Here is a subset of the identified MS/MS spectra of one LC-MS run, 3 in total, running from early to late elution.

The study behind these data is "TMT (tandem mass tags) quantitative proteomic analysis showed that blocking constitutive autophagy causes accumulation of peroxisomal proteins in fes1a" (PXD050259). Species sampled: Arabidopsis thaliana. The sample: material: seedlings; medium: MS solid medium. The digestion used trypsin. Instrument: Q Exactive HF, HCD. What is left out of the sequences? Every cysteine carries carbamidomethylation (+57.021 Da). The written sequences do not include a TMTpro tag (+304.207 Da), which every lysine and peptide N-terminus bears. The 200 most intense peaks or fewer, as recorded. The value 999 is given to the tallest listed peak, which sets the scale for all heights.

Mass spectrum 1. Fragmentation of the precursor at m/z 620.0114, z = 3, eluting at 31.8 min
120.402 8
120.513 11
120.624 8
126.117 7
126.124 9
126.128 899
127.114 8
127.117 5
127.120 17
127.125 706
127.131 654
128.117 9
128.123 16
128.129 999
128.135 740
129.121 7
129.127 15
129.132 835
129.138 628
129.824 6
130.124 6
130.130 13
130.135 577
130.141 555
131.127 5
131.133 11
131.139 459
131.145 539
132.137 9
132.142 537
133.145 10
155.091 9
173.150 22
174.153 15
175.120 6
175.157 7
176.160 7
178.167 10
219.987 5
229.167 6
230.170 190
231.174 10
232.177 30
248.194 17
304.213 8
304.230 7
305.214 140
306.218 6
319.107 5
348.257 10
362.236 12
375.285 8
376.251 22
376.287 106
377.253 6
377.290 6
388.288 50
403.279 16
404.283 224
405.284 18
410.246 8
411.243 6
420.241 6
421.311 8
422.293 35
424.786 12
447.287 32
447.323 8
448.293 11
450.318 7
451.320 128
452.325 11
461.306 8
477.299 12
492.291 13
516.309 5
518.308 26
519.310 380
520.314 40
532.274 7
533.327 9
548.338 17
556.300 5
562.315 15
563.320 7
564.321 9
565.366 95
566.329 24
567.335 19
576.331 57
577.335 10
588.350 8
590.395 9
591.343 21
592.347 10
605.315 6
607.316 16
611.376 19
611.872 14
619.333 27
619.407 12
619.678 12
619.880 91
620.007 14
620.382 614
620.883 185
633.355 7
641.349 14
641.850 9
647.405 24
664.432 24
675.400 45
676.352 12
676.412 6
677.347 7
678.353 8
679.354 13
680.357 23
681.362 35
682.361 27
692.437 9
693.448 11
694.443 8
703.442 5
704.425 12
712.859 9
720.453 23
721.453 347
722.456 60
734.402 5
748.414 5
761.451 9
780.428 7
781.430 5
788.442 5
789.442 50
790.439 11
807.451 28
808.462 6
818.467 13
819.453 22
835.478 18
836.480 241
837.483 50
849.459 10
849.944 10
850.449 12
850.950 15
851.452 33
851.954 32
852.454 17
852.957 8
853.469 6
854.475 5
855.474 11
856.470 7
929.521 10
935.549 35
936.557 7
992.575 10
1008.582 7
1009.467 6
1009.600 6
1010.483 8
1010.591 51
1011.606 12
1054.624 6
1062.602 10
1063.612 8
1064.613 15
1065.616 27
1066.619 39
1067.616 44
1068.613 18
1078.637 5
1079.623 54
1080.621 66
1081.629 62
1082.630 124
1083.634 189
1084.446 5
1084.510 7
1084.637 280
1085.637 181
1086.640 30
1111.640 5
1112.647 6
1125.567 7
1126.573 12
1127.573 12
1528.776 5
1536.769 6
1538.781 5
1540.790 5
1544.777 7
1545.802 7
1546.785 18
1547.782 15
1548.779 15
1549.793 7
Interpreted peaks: 451.320 = y1+ | 304.213 = y2++ | 424.786 = y4++ | 562.315 = y6++ | 641.349 = y8++ | 362.236 = b1+ | 461.306 = b2+ | 576.331 = b3+ | 633.355 = b4+ | 734.402 = b5+ | 1009.467 = b7+ | 590.395 = y2-NH3+ | 548.338 = a3+ | 619.678 = prec+++ | 305.214 = cleaved tag | 126.117 = tag reporter | 126.124 = tag reporter | 126.128 = tag reporter | 127.120 = tag reporter | 127.125 = tag reporter | 127.131 = tag reporter | 128.123 = tag reporter | 128.129 = tag reporter | 128.135 = tag reporter | 129.127 = tag reporter | 129.132 = tag reporter | 129.138 = tag reporter | 130.130 = tag reporter | 130.135 = tag reporter | 130.141 = tag reporter | 131.133 = tag reporter | 131.139 = tag reporter | 131.145 = tag reporter | 132.137 = tag reporter | 132.142 = tag reporter | 133.145 = tag reporter | 306.218 = cleaved tag isotope | 452.325 = y1+ isotope | 577.335 = b3+ isotope | 620.007 = prec+++ isotope | 641.850 = y8++ isotope
ID: GVDGTCDQIRK as its M+1 isotope
ID confidence: 85%
Mods: only the fixed ones
Share of listed intensity explained: 61%
Observed mass: 1857.012 Da (M+1 peak)

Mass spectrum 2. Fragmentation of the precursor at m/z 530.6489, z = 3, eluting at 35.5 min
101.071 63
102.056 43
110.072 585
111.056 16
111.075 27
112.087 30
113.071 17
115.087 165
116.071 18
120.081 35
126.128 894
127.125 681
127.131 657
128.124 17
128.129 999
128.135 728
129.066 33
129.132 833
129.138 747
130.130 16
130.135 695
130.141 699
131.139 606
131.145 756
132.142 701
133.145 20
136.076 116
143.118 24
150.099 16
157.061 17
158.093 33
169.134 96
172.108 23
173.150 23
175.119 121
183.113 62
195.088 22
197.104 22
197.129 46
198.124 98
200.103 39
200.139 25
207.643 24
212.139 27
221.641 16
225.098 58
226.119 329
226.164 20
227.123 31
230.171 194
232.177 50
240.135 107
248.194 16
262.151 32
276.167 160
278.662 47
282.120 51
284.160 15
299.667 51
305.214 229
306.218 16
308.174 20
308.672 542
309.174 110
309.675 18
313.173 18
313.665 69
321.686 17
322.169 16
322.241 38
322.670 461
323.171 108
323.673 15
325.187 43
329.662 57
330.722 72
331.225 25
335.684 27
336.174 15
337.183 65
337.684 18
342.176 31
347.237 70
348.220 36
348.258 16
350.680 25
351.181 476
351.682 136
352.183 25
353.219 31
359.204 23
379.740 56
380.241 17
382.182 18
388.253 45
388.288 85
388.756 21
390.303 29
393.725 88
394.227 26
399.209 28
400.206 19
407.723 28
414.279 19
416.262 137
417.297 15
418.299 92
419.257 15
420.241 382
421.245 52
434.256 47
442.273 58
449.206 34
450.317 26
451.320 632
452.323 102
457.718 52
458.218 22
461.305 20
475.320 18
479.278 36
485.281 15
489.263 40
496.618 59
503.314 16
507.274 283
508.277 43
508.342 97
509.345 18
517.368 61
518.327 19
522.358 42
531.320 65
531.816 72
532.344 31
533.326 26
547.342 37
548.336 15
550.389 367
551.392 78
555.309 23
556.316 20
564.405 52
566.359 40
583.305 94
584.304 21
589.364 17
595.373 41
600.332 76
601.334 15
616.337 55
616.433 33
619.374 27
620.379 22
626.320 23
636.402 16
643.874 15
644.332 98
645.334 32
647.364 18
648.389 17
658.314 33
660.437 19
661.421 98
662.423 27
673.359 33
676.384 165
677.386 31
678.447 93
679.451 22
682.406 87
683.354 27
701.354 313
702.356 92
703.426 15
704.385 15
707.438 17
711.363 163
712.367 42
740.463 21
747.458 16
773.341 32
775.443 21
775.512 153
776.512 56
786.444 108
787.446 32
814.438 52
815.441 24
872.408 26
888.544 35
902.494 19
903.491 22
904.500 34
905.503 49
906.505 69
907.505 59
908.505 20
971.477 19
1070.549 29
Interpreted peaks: 451.320 = y1+ | 226.164 = y1++ | 550.389 = y2+ | 678.447 = y3+ | 388.253 = y4++ | 420.241 = b1+ | 507.274 = b2+ | 644.332 = b3+ | 322.670 = b3++ | 701.354 = b4+ | 351.181 = b4++ | 814.438 = b5+ | 407.723 = b5++ | 660.437 = y3-H2O+ | 661.421 = y3-NH3+ | 379.740 = y4-NH3++ | 533.326 = y7-NH3++ | 489.263 = b2-H2O+ | 626.320 = b3-H2O+ | 313.665 = b3-H2O++ | 342.176 = b4-H2O++ | 479.278 = a2+ | 616.337 = a3+ | 673.359 = a4+ | 786.444 = a5+ | 195.088 = HG internal | 197.104 = SH-CO internal | 198.124 = PQ-CO internal | 225.098 = SH internal | 226.119 = PQ internal | 282.120 = SHG internal | 308.174 = HGI internal | 325.187 = PQV internal | 101.071 = Q immonium | 110.072 = H immonium | 305.214 = cleaved tag | 126.128 = tag reporter | 127.125 = tag reporter | 127.131 = tag reporter | 128.124 = tag reporter | 128.129 = tag reporter | 128.135 = tag reporter | 129.132 = tag reporter | 129.138 = tag reporter | 130.130 = tag reporter | 130.135 = tag reporter | 130.141 = tag reporter | 131.139 = tag reporter | 131.145 = tag reporter | 132.142 = tag reporter | 133.145 = tag reporter | 111.075 = H immonium isotope | 227.123 = PQ internal isotope | 306.218 = cleaved tag isotope | 323.171 = b3++ isotope | 323.673 = b3++ 2nd isotope | 351.682 = b4++ isotope | 352.183 = b4++ 2nd isotope | 380.241 = y4-NH3++ isotope | 388.756 = y4++ isotope | 421.245 = b1+ isotope | 452.323 = y1+ isotope | 508.277 = b2+ isotope | 551.392 = y2+ isotope | 645.334 = b3+ isotope | 662.423 = y3-NH3+ isotope | 679.451 = y3+ isotope | 702.356 = b4+ isotope | 787.446 = a5+ isotope | 815.441 = b5+ isotope
ID: DSHGIPQVK as its M+1 isotope
ID confidence: 99%
Mods: only the fixed ones
Share of listed intensity explained: 71%
Observed mass: 1588.925 Da (M+1 peak)

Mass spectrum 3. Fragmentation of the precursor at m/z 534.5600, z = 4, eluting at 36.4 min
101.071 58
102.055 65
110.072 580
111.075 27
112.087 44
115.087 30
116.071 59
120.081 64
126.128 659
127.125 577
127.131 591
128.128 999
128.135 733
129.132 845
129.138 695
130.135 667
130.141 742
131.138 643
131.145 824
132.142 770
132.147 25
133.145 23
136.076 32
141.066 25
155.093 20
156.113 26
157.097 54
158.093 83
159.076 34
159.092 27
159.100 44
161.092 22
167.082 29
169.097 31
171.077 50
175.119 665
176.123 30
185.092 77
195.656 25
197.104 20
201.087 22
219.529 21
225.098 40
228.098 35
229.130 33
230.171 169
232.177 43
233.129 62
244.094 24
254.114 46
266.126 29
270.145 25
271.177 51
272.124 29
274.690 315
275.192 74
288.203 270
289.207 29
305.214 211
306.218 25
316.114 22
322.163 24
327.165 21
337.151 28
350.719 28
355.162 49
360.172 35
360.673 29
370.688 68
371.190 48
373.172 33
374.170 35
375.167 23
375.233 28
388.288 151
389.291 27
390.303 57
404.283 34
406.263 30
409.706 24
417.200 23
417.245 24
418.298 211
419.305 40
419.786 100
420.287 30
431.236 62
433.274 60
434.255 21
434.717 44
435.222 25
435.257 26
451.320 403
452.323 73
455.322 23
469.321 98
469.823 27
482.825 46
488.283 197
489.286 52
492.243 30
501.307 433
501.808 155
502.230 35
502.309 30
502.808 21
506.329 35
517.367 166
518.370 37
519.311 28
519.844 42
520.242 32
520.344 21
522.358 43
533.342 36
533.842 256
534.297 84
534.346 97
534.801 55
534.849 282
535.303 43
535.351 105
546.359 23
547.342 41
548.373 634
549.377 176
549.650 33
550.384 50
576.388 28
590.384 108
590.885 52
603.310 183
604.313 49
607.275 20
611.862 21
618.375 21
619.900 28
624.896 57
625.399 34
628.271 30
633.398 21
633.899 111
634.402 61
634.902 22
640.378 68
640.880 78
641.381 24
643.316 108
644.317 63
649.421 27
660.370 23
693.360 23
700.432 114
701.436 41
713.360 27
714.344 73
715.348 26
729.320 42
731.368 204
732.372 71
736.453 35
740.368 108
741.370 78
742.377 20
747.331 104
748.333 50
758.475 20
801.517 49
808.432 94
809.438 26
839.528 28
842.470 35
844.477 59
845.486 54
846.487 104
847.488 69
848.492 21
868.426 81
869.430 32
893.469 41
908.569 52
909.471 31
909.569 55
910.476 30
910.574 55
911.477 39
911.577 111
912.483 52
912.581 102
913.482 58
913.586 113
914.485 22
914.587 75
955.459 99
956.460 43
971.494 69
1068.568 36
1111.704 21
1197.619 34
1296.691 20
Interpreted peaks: 175.119 = y1+ | 288.203 = y2+ | 417.245 = y3+ | 488.283 = y4+ | 603.310 = y5+ | 731.368 = y6+ | 868.426 = y7+ | 434.717 = y7++ | 955.459 = y8+ | 406.263 = b1+ | 419.786 = b2++ | 469.321 = b3++ | 590.384 = b5++ | 633.899 = b6++ | 549.650 = b9+++ | 158.093 = y1-NH3+ | 271.177 = y2-NH3+ | 713.360 = y6-H2O+ | 714.344 = y6-NH3+ | 624.896 = b6-H2O++ | 316.114 = DAE internal | 101.071 = Q immonium | 102.055 = E immonium | 110.072 = H immonium | 112.087 = R-NH3 immonium | 305.214 = cleaved tag | 126.128 = tag reporter | 127.125 = tag reporter | 127.131 = tag reporter | 128.128 = tag reporter | 128.135 = tag reporter | 129.132 = tag reporter | 129.138 = tag reporter | 130.135 = tag reporter | 130.141 = tag reporter | 131.138 = tag reporter | 131.145 = tag reporter | 132.142 = tag reporter | 132.147 = tag reporter | 133.145 = tag reporter | 111.075 = H immonium isotope | 176.123 = y1+ isotope | 289.207 = y2+ isotope | 306.218 = cleaved tag isotope | 420.287 = b2++ isotope | 435.222 = y7++ isotope | 469.823 = b3++ isotope | 489.286 = y4+ isotope | 590.885 = b5++ isotope | 604.313 = y5+ isotope | 625.399 = b6-H2O++ isotope | 634.402 = b6++ isotope | 634.902 = b6++ 2nd isotope | 715.348 = y6-NH3+ isotope | 732.372 = y6+ isotope | 869.430 = y7+ isotope | 956.460 = y8+ isotope
ID: TKVELSHQDAELR as its M+1 isotope
ID confidence: 99%
Mods: only the fixed ones
Share of listed intensity explained: 59%
Observed mass: 2134.211 Da (M+1 peak)